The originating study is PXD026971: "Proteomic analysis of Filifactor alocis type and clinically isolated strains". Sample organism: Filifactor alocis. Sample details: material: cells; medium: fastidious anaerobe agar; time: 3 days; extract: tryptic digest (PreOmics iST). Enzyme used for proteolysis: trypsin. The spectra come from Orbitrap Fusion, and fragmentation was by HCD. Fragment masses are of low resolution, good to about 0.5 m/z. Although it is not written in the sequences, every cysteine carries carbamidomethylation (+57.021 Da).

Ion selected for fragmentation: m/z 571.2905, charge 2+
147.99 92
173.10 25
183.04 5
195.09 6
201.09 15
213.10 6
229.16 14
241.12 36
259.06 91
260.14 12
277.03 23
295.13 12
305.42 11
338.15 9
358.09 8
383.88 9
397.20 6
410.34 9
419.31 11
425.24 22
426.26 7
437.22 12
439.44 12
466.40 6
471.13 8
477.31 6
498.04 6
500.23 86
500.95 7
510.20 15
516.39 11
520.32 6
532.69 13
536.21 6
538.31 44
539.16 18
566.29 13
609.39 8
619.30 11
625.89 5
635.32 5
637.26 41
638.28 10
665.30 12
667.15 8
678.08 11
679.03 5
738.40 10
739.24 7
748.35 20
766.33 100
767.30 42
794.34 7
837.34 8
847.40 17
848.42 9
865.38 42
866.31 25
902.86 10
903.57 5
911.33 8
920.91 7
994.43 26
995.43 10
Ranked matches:
1. TVSHLVEVEE (0.99)
PTMs: none
Elemental formula: C49H80N12O19
Protein match: Large ribosomal subunit protein uL30 (rpmD, D6GQ54)
Protein positions: 47-56
Measured neutral mass: 1140.566 Da
Marked peaks:
- 147.99: y1 +E
- 277.03: y2 +E
- 471.13: y8^2
- 201.09: b2 +TV
- 425.24: b4 +SH
- 538.31: b5 +L
- 637.26: b6 +V
- 766.33: b7 +E
- 383.88: b7^2
- 865.38: b8 +V
- 994.43: b9 +E
- 259.06: y2-H2O
- 358.09: y3-H2O
- 183.04: b2-H2O
- 520.32: b5-H2O
- 619.30: b6-H2O
- 748.35: b7-H2O
- 847.40: b8-H2O
- 173.10: a2
- 397.20: a4
- 510.20: a5
- 609.39: a6
- 738.40: a7
- 426.26: b4 isotope
- 539.16: b5 isotope
- 638.28: b6 isotope
- 767.30: b7 isotope
- 848.42: b8-H2O isotope
- 866.31: b8 isotope
- 995.43: b9 isotope